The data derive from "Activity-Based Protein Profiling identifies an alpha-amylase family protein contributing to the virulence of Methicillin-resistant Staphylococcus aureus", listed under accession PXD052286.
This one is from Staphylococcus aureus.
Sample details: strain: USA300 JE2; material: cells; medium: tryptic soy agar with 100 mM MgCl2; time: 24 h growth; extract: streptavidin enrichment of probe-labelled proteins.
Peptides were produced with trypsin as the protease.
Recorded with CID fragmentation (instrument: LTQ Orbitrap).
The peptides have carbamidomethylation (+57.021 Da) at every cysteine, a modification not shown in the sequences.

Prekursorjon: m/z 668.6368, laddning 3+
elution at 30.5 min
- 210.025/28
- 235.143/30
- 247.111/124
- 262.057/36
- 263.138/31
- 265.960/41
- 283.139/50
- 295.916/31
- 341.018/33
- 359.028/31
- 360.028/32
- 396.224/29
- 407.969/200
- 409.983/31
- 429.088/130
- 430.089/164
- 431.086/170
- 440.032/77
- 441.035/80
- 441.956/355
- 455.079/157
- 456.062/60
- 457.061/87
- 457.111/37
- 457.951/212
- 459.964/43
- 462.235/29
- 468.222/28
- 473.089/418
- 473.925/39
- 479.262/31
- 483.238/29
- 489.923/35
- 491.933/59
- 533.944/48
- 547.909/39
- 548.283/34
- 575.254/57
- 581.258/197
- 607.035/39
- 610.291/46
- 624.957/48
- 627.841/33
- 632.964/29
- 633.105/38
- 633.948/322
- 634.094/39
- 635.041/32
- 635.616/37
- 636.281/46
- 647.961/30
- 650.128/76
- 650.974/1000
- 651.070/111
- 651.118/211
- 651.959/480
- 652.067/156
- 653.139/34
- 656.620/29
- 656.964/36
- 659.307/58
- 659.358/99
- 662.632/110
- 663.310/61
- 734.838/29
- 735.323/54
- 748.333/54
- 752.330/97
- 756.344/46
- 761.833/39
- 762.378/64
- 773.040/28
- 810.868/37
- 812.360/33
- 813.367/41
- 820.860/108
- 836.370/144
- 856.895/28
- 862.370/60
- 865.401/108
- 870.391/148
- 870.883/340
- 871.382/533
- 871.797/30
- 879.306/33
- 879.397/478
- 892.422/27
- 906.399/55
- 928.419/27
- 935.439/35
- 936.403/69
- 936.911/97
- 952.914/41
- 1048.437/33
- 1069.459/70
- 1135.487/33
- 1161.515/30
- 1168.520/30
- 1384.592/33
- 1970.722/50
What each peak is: 235.143: a2 | 247.111: y2 | 263.138: b2 | 468.222: y8 2+ | 483.238: y4 | 581.258: y14 3+ | 635.616: y15 3+ | 662.632: parent-H2O 3+ | 735.323: y6 | 752.330: y12 2+ | 810.868: b13 2+ | 820.860: y13 2+ | 836.370: y7 | 862.370: y14-H2O 2+ | 870.391: b14-H2O 2+ | 871.382: y14 2+ | 879.397: b14 2+ | 906.399: b7 | 935.439: y8 | 952.914: y15 2+ | 1069.459: b8 | 1168.520: b9 | 1384.592: b11
Shortlist:
* VYTHFEEYVTDHVHPM (99%)
PTMs: none; Calculated monoisotopic mass: 2002.8883 Da; Matched intensity: 26%; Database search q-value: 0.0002; Observed mass: 2002.889 Da; Termini: one end was not made by the enzyme; Residues whose order the peaks leave open: F5-E7, P15-M16